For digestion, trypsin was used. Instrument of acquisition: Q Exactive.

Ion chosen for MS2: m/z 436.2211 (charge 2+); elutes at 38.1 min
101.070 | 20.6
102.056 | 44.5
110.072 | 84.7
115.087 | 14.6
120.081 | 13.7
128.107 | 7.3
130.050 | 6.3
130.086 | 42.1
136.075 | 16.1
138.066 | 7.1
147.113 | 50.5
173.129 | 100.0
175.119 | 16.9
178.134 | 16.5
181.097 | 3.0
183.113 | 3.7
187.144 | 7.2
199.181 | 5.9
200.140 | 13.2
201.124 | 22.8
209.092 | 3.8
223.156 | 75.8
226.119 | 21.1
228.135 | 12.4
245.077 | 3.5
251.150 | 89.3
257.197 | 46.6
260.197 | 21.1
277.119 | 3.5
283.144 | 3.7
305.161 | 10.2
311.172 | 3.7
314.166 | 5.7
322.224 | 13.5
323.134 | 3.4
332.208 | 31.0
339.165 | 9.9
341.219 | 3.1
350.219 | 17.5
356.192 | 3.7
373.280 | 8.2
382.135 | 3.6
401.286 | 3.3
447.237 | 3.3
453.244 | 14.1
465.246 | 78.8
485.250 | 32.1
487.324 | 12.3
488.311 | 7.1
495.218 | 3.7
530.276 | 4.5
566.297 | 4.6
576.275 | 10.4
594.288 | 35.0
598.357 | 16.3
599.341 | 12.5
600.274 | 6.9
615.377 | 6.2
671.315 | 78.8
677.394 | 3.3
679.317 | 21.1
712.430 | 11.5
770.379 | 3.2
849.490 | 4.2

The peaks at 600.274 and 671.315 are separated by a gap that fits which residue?
The gap comes to 71.041. The residue that fits is alanine (A), residue mass 71.037.

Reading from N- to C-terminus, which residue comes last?
That is arginine (R).

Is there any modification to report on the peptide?
No.

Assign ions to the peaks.
m/z 173.13: a2
m/z 671.32: y5
m/z 485.25: y3
m/z 201.12: b2
m/z 175.12: y1
m/z 136.08: imm Y
m/z 120.08: imm F
m/z 305.16: y2-17
m/z 600.27: y4
m/z 183.11: b2-18
m/z 770.38: y6

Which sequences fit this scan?
1. TVADYFR	0.99
Another precursor seems to contribute: HLVDEPQNLIK, 3+, precursor 435.91. Ions: y1 147.11, b2 251.15, y2 260.20, b3 350.22, y3 373.28, b4 465.25, y4 487.32, b5 594.29, y6 712.43